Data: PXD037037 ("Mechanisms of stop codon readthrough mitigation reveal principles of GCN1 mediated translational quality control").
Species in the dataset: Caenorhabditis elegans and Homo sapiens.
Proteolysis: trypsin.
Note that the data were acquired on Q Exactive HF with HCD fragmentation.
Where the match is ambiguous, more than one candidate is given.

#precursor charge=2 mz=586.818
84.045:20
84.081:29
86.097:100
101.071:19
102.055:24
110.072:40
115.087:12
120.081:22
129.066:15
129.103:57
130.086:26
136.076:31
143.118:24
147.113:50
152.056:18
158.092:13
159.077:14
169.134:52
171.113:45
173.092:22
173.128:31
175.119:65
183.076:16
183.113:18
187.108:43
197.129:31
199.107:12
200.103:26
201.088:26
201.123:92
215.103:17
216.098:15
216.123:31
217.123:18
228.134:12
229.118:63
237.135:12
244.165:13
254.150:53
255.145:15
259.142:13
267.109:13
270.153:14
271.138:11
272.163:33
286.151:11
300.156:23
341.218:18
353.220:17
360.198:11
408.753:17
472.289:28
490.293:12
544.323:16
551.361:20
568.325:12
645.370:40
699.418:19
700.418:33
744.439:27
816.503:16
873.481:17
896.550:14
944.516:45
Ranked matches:
1. VEAEVTALGQR (99%)
Modifications: none | Chemical formula: C49H85N15O18 | Share of listed intensity explained: 36% | Bonds covered: 7 of 10 | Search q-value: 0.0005 | Protein match: Homeobox protein cut-like ceh-44 (ceh-44, Q9BL02) | Protein positions: 20-30 | Species: Caenorhabditis elegans | Measured neutral mass: 1171.621 Da
What each peak is: 175.119 = y1, 360.198 = y3, 544.323 = y5, 645.370 = y6, 744.439 = y7, 873.481 = y8, 944.516 = y9, 229.118 = b2, 300.156 = b3, 158.092 = y1-NH3, 286.151 = y2-NH3, 201.123 = a2, 272.163 = a3, 84.045 = imm. E-H2O, 86.097 = imm. L/I, 101.071 = imm. Q, 102.055 = imm. E